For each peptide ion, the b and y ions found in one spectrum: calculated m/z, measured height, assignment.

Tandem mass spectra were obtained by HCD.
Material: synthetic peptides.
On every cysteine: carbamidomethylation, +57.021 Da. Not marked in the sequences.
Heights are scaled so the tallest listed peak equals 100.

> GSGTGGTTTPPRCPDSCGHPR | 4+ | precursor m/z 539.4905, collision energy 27
145.061 12 b2
272.172 4 y2
303.130 13 b4
357.161 11 y6 2+
479.215 25 y12 3+
512.898 8 y13 3+
546.581 3 y14 3+
580.263 6 y15 3+
599.270 9 y16 3+
618.277 15 y17 3+
651.960 5 y18 3+
669.793 11 y11 2+
670.967 4 y19 3+
718.320 100 y12 2+
720.316 4 b9
768.843 26 y13 2+
819.367 15 y14 2+
869.891 4 y15 2+
926.912 5 y17 2+

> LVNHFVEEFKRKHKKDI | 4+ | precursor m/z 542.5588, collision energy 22
132.102 14 y1
213.160 12 b2
306.169 4 b5 2+
320.692 3 y5 2+
400.584 9 y9 3+
443.598 5 y10 3+
568.658 4 y13 3+
600.372 7 y9 2+
614.344 10 y14 3+
641.035 4 b15 3+
652.359 100 y15 3+
664.893 5 y10 2+
679.378 13 b16 3+
685.381 84 y16 3+
729.415 9 y11 2+
778.949 3 y12 2+

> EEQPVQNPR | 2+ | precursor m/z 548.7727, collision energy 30
175.119 1 y1
257.640 1 y4 2+
259.092 5 b2
272.172 12 y2
307.174 1 y5 2+
355.701 22 y6 2+
386.215 13 y3
387.151 6 b3
419.730 1 y7 2+
514.273 19 y4
583.272 1 b5
613.342 7 y5
710.394 100 y6
838.453 8 y7

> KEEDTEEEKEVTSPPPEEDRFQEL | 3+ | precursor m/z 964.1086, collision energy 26
387.187 5 b3
502.214 6 b4
581.772 6 y9 2+
624.267 16 b10 2+
630.299 23 y10 2+
673.802 16 b11 2+
678.825 100 y11 2+
722.341 6 y12 2+
724.325 6 b12 2+
732.305 7 b6
767.841 23 b13 2+
816.368 16 b14 2+
861.347 9 b7
977.942 6 b17 2+
990.390 9 b8
1162.537 13 y9
1259.590 17 y10
1317.090 6 y22 2+
1356.643 15 y11

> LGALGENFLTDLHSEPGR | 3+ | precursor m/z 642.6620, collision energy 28
171.113 63 b2
175.119 13 y1
242.150 90 b3
329.193 36 y3
341.667 5 y6 2+
355.234 10 b4
398.209 8 y7 2+
458.236 10 y4
506.246 8 y9 2+
545.268 26 y5
562.788 15 y10 2+
636.323 19 y11 2+
655.341 24 b7
682.327 26 y6
693.344 10 y12 2+
786.376 60 y14 2+
795.411 13 y7
802.409 9 b8
842.918 17 y15 2+
878.437 6 y16 2+
906.947 13 y17 2+
910.438 11 y8
915.493 100 b9
1011.485 17 y9
1124.569 10 y10

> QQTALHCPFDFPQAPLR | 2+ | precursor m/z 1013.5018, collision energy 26
257.124 6 b2
385.256 18 y3
542.293 8 b5
679.352 27 b6
681.404 33 y6
742.859 22 y12 2+
828.473 98 y7
834.919 7 y14 2+
839.383 41 b7
885.443 11 y15 2+
1187.621 100 y10
1198.531 36 b10
1345.599 7 b11
1347.651 65 y11
1484.710 31 y12

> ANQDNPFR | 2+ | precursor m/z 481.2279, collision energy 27
175.119 21 y1
186.087 40 b2
267.145 1 y4 2+
314.146 9 b3
322.187 14 y2
388.688 18 y6 2+
419.240 100 y3
429.173 7 b4
445.709 18 y7 2+
533.283 61 y4
543.216 3 b5
648.310 89 y5
776.369 98 y6
787.337 2 b7
890.411 4 y7

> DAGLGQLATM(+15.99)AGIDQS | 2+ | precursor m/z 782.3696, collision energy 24
106.050 19 y1
187.071 10 b2
234.108 39 y2
244.093 100 b3
349.135 56 y3
357.177 43 b4
414.198 16 b5
462.219 13 y4
519.241 24 y5
542.257 31 b6
590.278 32 y6
655.341 56 b7
726.378 89 b8
737.313 21 y7
827.426 24 b9
838.361 32 y8
909.398 25 y9
974.461 34 b10
1022.482 19 y10
1045.498 26 b11
1102.520 43 b12
1215.604 39 b13

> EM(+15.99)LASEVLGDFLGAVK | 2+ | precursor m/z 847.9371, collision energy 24
147.113 20 y1
277.085 39 b2
374.240 32 y4
390.169 21 b3
461.206 25 b4
776.349 18 b7
806.441 100 y8
919.525 81 y9
1018.593 47 y10
1147.636 22 y11
1234.668 66 y12
1305.705 32 y13
1418.789 36 y14

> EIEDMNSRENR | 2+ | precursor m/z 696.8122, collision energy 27
175.119 14 y1
289.162 51 y2
418.204 5 y3
453.714 100 y7 2+
511.228 34 y8 2+
575.749 5 y9 2+
632.291 29 y10 2+
1104.463 29 b9
1218.505 6 b10

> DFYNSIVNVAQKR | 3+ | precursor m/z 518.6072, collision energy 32
175.119 16 y1
251.658 2 y4 2+
263.103 42 b2
301.193 2 y5 2+
303.214 7 y2
358.214 12 y6 2+
407.748 31 y7 2+
426.166 4 b3
431.272 13 y3
464.290 19 y8 2+
502.310 55 y4
507.806 56 y9 2+
540.209 1 b4
564.828 69 y10 2+
601.378 25 y5
627.241 2 b5
646.359 87 y11 2+
715.421 91 y6
719.894 1 y12 2+
814.489 100 y7
927.573 17 y8
1014.605 24 y9
1128.648 3 y10